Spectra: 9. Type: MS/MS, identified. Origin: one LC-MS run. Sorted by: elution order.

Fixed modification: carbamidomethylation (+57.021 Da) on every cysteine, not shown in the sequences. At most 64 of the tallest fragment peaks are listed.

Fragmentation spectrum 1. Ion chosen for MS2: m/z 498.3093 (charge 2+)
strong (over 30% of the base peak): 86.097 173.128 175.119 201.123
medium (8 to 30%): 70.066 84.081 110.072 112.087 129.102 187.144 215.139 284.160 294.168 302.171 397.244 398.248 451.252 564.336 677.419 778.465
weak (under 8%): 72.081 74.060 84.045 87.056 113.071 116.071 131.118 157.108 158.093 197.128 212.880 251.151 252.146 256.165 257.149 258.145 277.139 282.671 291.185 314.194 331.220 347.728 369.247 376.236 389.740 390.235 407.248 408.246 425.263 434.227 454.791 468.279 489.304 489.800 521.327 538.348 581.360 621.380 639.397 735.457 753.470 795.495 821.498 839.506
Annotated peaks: 175.119 = y1 +R, 331.220 = y2 +R, 468.279 = y3 +H, 581.360 = y4 +I, 291.185 = y4^2, 347.728 = y5^2 +L, 795.495 = y6 +T, 398.248 = y6^2, 454.791 = y7^2 +L, 201.123 = b2 +SL, 302.171 = b3 +T, 821.498 = b7, 157.108 = y1-H2O, 158.093 = y1-NH3, 314.194 = y2-NH3, 451.252 = y3-NH3, 564.336 = y4-NH3, 282.671 = y4-NH3^2, 677.419 = y5-NH3, 778.465 = y6-NH3, 389.740 = y6-NH3^2, 284.160 = b3-H2O, 397.244 = b4-H2O, 173.128 = a2, 489.304 = precursor-H2O^2, 489.800 = precursor-NH3^2, 187.144 = internal LT-CO, 197.128 = internal LT-H2O, 215.139 = internal LT, 251.151 = internal IH, 294.168 = internal HR, 407.248 = internal IHR, 74.060 = Imm-T, 86.097 = Imm-L/I, 110.072 = Imm-H, 112.087 = Imm-R-NH3
Top candidate: SLTLIHRR
Match confidence: near certain
Chemical formula: C43H78N16O11

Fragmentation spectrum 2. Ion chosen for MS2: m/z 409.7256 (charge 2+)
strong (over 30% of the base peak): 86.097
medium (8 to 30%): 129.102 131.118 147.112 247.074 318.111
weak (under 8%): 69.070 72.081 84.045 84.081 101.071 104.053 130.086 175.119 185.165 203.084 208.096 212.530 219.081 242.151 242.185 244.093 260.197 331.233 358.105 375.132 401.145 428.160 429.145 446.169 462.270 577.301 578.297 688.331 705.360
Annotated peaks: 147.112 = y1 +K, 260.197 = y2 +L, 331.233 = y3 +A, 462.270 = y4 +M, 577.301 = y5 +D, 705.360 = y6 +Q, 242.151 = b2 +IQ, 129.102 = y1-H2O, 130.086 = y1-NH3, 242.185 = y2-H2O, 688.331 = y6-NH3, 203.084 = internal MA, 219.081 = internal DM-CO, 244.093 = internal QD, 247.074 = internal DM, 318.111 = internal DMA, 375.132 = internal QDM, 446.169 = internal QDMA, 84.045 = Imm-Q-NH3, 84.081 = Imm-K-NH3, 86.097 = Imm-L/I, 101.071 = Imm-Q, 104.053 = Imm-M
Top candidate: IQDMALK
Match confidence: near certain
Chemical formula: C35H63N9O11S

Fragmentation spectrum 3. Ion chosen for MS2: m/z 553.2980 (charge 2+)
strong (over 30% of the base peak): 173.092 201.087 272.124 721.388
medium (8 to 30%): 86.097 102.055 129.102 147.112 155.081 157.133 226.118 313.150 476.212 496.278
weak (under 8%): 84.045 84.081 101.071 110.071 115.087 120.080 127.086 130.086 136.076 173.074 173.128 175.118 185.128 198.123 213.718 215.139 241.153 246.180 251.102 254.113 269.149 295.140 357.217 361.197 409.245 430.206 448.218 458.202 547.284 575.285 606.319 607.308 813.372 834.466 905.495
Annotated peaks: 147.112 = y1 +K, 246.180 = y2 +V, 409.245 = y3 +Y, 496.278 = y4 +S, 721.388 = y6 +PQ, 361.197 = y6^2, 834.466 = y7 +L, 905.495 = y8 +A, 201.087 = b2 +AE, 272.124 = b3 +A, 129.102 = y1-H2O, 130.086 = y1-NH3, 606.319 = y5-H2O, 607.308 = y5-NH3, 254.113 = b3-H2O, 173.092 = a2, 157.133 = internal AL-CO, 185.128 = internal AL, 198.123 = internal PQ-CO, 226.118 = internal PQ, 251.102 = internal SY, 295.140 = internal PQS-H2O, 313.150 = internal PQS, 476.212 = internal PQSY, 575.285 = internal PQSYV, 84.045 = Imm-E-H2O, 84.081 = Imm-K-NH3, 86.097 = Imm-L/I, 101.071 = Imm-Q, 102.055 = Imm-E, 136.076 = Imm-Y
Top candidate: AEALPQSYVK
Match confidence: near certain
Chemical formula: C50H80N12O16

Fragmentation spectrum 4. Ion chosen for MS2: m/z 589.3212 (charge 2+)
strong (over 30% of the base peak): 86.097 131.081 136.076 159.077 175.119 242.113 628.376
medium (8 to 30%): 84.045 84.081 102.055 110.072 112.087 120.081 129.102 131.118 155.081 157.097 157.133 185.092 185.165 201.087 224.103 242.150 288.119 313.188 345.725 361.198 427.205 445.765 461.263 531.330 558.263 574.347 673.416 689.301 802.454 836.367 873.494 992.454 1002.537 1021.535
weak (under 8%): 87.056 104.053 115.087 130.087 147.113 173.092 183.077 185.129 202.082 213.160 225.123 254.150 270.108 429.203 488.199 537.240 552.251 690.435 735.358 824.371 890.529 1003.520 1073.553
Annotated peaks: 175.119 = y1 +R, 690.435 = y5, 345.725 = y5^2, 890.529 = y7 +AE, 445.765 = y7^2, 159.077 = b2 +SA, 288.119 = b3 +E, 488.199 = b5 +AE, 1003.520 = b9, 461.263 = y3-NH3, 574.347 = y4-NH3, 673.416 = y5-NH3, 802.454 = y6-NH3, 873.494 = y7-NH3, 1002.537 = y8-NH3, 270.108 = b3-H2O, 131.081 = a2, 173.092 = internal AE-CO, 183.077 = internal AE-H2O, 185.165 = internal VL-CO, 201.087 = internal AE, 213.160 = internal VL, 84.045 = Imm-E-H2O, 86.097 = Imm-L/I, 102.055 = Imm-E, 112.087 = Imm-R-NH3, 120.081 = Imm-F
Top candidate: SAEAEVLFRR
Match confidence: very likely
Chemical formula: C51H84N16O16
Likely also present: SPGVFFDHDR [z=2] - 185.092 = b2, 242.113 = b3, 427.205 = y3, 689.301 = y5, 836.367 = y6, 992.454 = y8

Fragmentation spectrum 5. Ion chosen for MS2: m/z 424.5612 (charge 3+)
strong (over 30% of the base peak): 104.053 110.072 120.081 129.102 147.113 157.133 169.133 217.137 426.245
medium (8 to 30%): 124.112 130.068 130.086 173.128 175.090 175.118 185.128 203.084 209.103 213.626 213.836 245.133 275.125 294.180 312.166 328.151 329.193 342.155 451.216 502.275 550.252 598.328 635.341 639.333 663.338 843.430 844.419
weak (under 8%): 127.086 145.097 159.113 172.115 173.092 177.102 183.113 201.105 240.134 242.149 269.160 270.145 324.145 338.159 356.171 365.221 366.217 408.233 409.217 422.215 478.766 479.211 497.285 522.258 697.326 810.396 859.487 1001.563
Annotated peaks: 147.113 = y1 +K, 294.180 = y2 +F, 365.221 = y3 +A, 183.113 = y3^2, 502.275 = y4 +H, 639.333 = y5 +H, 843.430 = y7 +GF, 422.215 = y7^2, 478.766 = y8^2 +L, 245.133 = b2 +IM, 129.102 = y1-H2O, 130.086 = y1-NH3, 217.137 = a2, 242.149 = internal ALG, 342.155 = internal GFH, 356.171 = internal HAF, 104.053 = Imm-M, 110.072 = Imm-H, 120.081 = Imm-F
Top candidate: IMALGFHHAFK
Match confidence: near certain
Chemical formula: C61H90N16O12S

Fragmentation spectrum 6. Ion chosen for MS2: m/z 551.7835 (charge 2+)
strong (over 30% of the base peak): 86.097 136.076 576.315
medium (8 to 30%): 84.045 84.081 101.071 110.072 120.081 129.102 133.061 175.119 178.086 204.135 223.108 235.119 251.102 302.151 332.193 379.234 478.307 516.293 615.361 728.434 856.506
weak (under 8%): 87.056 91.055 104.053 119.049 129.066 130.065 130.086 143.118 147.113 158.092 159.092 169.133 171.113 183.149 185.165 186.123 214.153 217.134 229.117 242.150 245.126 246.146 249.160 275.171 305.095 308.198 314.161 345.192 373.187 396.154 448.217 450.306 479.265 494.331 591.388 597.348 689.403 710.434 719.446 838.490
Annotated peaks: 147.113 = y1 +K, 204.135 = y2 +G, 275.171 = y3 +A, 332.193 = y4 +G, 479.265 = y5 +F, 576.315 = y6 +P, 689.403 = y7 +I, 251.102 = b2 +YS, 129.102 = y1-H2O, 130.086 = y1-NH3, 186.123 = y2-H2O, 396.154 = b3-H2O, 223.108 = a2, 101.071 = internal GA-CO, 129.066 = internal GA, 302.151 = internal PFG, 373.187 = internal PFGA, 84.081 = Imm-K-NH3, 86.097 = Imm-L/I, 120.081 = Imm-F, 136.076 = Imm-Y
Top candidate: YSYIPFGAGK
Match confidence: near certain
Chemical formula: C54H75N11O14

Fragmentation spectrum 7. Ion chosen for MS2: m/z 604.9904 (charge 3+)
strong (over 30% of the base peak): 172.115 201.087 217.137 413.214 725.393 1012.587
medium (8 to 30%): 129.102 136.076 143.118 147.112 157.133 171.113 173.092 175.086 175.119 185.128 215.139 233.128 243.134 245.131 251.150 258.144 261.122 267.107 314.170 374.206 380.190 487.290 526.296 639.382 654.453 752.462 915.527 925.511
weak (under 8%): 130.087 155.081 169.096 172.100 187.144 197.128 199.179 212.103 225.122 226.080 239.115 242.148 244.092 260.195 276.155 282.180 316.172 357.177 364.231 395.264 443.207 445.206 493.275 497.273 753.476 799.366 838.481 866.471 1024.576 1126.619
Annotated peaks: 147.112 = y1 +K, 276.155 = y2 +E, 413.214 = y3 +H, 526.296 = y4 +I, 639.382 = y5 +L, 752.462 = y6 +I, 915.527 = y7 +Y, 1012.587 = y8 +P, 1126.619 = y9 +N, 245.131 = b2 +MI, 316.172 = b3 +A, 445.206 = b4 +E, 129.102 = y1-H2O, 130.087 = y1-NH3, 258.144 = y2-H2O, 217.137 = a2, 314.170 = internal IAE, 357.177 = internal LEN, 364.231 = internal LIH, 374.206 = internal PYI, 380.190 = internal IHE, 487.290 = internal PYIL, 493.275 = internal LIHE, 136.076 = Imm-Y
Top candidate: MIAELENPYILIHEK
Match confidence: near certain
Chemical formula: C83H133N19O24S

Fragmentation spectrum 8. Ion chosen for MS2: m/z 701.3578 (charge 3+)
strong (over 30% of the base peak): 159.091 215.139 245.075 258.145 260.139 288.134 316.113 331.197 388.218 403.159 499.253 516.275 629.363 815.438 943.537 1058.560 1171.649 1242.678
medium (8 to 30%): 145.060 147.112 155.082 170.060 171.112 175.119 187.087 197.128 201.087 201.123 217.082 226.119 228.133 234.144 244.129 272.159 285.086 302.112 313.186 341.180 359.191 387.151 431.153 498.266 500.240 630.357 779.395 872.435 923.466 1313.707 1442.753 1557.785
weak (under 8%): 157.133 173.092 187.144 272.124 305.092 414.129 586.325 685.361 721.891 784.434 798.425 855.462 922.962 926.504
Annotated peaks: 147.112 = y1 +K, 1242.678 = y11, 1313.707 = y12 +A, 1442.753 = y13 +E, 721.891 = y13^2, 1557.785 = y14 +D, 779.395 = y14^2, 872.435 = y15^2 +W, 922.962 = y16^2 +T, 145.060 = b2 +SG, 258.145 = b3 +I, 359.191 = b4 +T, 201.123 = y2-NH3, 341.180 = b4-H2O, 331.197 = a4, 226.119 = internal GPA, 272.159 = internal GIT, 316.113 = internal DEA, 403.159 = internal TWD, 431.153 = internal WDE, 159.091 = Imm-W
Top candidate: SGITWDEASLDKWLQGPAK
Match confidence: very likely
Chemical formula: C95H144N24O30

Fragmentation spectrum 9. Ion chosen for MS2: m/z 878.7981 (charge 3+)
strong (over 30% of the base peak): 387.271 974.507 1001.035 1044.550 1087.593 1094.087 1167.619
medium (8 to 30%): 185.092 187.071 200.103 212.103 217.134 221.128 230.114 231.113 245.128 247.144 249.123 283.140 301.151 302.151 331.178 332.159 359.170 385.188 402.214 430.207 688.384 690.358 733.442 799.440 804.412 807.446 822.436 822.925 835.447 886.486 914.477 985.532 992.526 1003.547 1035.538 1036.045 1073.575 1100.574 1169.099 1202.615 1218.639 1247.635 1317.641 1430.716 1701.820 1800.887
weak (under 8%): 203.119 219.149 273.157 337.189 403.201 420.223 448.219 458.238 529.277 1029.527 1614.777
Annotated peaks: 387.271 = y3 +VIR, 690.358 = y6 +GMD, 804.412 = y7 +N, 974.507 = y9 +GL, 1087.593 = y10 +I, 1202.615 = y11 +D, 1317.641 = y12 +D, 1430.716 = y13 +L, 822.436 = y15^2 +GR, 1001.035 = y18^2 +PFI, 1044.550 = y19^2 +S, 1094.087 = y20^2 +V, 1167.619 = y21^2 +F, 200.103 = b3 +AGA, 301.151 = b4 +T, 448.219 = b5 +F, 1035.538 = y19-H2O^2, 1036.045 = y19-NH3^2, 283.140 = b4-H2O, 430.207 = b5-H2O, 529.277 = b6-H2O, 992.526 = b20-H2O^2, 273.157 = a4, 420.223 = a5, 185.092 = internal SP, 212.103 = internal GAT-H2O, 217.134 = internal PF-CO, 219.149 = internal FV-CO, 221.128 = internal TF-CO, 230.114 = internal GAT, 231.113 = internal TF-H2O, 245.128 = internal PF, 247.144 = internal FV, 249.123 = internal TF, 332.159 = internal SPF
Top candidate: AGATFVSPFIGRLDDIGLNGMDVIR
Match confidence: near certain
Chemical formula: C117H188N32O35S

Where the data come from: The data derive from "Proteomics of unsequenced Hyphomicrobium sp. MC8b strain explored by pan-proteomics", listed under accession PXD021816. Sample from Hyphomicrobium sp. MC8b. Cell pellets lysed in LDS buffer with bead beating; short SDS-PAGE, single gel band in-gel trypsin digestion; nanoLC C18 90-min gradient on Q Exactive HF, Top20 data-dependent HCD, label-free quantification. Sample conditions: strain: MC8b; material: cells; medium: mineral minimal medium; time: exponential phase; genome: PRJEB40967. Proteins were subjected to digestion with trypsin. The instrument in this experiment was Q Exactive HF.